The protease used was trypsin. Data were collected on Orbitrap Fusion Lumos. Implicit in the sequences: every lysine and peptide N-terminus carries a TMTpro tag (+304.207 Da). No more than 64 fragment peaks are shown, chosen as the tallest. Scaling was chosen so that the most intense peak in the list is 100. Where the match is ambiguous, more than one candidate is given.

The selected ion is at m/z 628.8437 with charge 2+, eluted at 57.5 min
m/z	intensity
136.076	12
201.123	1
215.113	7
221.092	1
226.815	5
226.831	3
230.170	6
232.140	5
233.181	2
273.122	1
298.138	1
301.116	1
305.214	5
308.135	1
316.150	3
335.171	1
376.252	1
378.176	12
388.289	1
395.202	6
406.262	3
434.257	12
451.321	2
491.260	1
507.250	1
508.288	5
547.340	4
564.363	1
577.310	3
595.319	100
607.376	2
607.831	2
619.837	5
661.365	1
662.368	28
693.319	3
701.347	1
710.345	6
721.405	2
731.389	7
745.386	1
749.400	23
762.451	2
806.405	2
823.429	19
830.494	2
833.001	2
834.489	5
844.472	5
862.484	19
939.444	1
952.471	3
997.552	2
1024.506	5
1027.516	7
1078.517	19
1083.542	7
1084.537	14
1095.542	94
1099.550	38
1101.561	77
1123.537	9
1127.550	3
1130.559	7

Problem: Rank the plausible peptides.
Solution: ELDSLYGR (almost certain, 99%)

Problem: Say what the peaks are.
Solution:
136.076 imm Y
201.123 internal SL
215.113 y2-NH3
221.092 internal YG
232.140 y2
298.138 internal LDS-H2O
305.214 intact tag
316.150 internal LDS
378.176 y3-NH3
395.202 y3
406.262 a1
434.257 b1
491.260 y4-NH3
508.288 y4
547.340 b2
577.310 y5-H2O
595.319 y5
619.837 parent-H2O(2+)
662.368 b3
693.319 y6-NH3
710.345 y6
721.405 a4
731.389 b4-H2O
749.400 b4
806.405 y7-NH3
823.429 y7
834.489 a5
844.472 b5-H2O
862.484 b5

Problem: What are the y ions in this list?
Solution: y2, y3, y4, y5, y6 and y7.

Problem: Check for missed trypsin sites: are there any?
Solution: Missed cleavages: none.